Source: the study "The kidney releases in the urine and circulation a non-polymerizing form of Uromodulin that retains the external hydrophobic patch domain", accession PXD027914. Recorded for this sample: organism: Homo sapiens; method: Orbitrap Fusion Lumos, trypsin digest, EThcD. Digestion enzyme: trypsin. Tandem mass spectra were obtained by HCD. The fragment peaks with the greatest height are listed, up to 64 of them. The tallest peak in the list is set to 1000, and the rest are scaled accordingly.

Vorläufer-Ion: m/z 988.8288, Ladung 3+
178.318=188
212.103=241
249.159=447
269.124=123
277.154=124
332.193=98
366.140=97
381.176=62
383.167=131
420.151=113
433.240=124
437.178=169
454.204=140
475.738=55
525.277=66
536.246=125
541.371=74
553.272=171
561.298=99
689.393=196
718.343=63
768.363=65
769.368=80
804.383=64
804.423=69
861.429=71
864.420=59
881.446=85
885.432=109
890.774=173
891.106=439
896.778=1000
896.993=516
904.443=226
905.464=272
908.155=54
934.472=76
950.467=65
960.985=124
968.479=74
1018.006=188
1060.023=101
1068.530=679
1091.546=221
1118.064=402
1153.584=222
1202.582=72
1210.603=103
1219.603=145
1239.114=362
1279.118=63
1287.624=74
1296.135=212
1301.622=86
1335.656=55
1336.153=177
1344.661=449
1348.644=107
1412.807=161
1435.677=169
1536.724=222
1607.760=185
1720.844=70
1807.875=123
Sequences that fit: {"YLPNGNAVTNLSLATSEQWTDKQTGQK": "99%"}
Chemical formula: C128H202N36O45; Theoretical neutral mass: 2963.4625 Da; Backbone bonds with an ion: 24 of 26; Neutral mass: 2963.465 Da; Order taken from the database: G25-K27
Fragment matches: internal-PN 212.10, a2 249.16, internal-PNG 269.12, b2 277.15, y3 332.19, internal-PNGN 383.17, y4 433.24, internal-PNGNA 454.20, internal-PNGNAV 553.27, y5 561.30, y6 689.39, y12^2+ 718.34, y14^2+ 804.38, y7 804.42, y24^3+ 864.42, y25^3+ 896.78, y16^2+ 904.44, y8 905.46, y26^3+ 934.47, y17^2+ 960.99, y18^2+ 1018.01, y19-NH3^2+ 1060.02, y19^2+ 1068.53, y9 1091.55, y20^2+ 1118.06, y21^2+ 1153.58, b22^2+ 1202.58, y22^2+ 1210.60, y10 1219.60, y23^2+ 1239.11, y24-NH3^2+ 1287.62, y24^2+ 1296.14, y25-H2O^2+ 1335.66, y25-NH3^2+ 1336.15, y25^2+ 1344.66, y11 1348.64, y12 1435.68, y13 1536.72, y14 1607.76, y15 1720.84, y16 1807.88